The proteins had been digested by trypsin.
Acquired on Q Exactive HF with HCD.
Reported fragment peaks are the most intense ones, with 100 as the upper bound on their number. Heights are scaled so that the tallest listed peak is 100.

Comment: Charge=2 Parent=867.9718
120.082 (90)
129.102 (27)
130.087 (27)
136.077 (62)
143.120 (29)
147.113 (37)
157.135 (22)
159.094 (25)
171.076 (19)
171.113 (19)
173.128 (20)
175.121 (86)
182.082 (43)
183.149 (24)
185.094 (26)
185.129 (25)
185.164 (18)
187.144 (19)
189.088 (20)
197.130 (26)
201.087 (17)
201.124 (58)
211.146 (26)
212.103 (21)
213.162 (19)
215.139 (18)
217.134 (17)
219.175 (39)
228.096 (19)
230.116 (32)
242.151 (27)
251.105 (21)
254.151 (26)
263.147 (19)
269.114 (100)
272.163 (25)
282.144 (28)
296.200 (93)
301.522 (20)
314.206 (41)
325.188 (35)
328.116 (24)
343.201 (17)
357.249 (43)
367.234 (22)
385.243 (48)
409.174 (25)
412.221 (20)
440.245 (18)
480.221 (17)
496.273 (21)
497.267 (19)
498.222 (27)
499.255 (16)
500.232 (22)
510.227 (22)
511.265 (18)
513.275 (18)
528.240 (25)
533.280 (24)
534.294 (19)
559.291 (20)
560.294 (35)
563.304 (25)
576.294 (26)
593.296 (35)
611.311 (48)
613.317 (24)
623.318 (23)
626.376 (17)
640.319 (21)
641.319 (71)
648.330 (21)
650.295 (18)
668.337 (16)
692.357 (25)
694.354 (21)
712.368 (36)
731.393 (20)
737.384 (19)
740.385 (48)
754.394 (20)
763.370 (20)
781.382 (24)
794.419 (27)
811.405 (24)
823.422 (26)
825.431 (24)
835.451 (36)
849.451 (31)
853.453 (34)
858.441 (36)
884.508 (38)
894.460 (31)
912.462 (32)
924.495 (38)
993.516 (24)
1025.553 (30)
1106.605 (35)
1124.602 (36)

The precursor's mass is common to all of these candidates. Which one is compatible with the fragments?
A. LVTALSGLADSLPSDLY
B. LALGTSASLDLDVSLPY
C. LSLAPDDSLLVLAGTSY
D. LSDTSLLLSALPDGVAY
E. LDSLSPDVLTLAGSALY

C, which is LSLAPDDSLLVLAGTSY.

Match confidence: secure, 99%
Annotation: 136.077 (Y immonium), 173.128 (a2), 182.082 (y1), 201.124 (b2), 212.103 (internal AGT-H2O), 230.116 (internal AGT), 242.151 (internal LAG), 251.105 (y2-H2O), 254.151 (internal SLA-H2O), 269.114 (y2), 272.163 (internal SLA), 296.200 (b3-H2O), 314.206 (b3), 328.116 (internal PDD), 343.201 (internal LAGT), 357.249 (a4), 367.234 (b4-H2O), 385.243 (b4), 409.174 (y4-H2O), 498.222 (y5), 593.296 (y6-H2O), 611.311 (y6), 641.319 (internal PDDSLL), 692.357 (y7-H2O), 694.354 (b7-H2O), 781.382 (b8-H2O), 894.460 (b9-H2O), 912.462 (b9), 1025.553 (b10), 1106.605 (b11-H2O), 1124.602 (b11)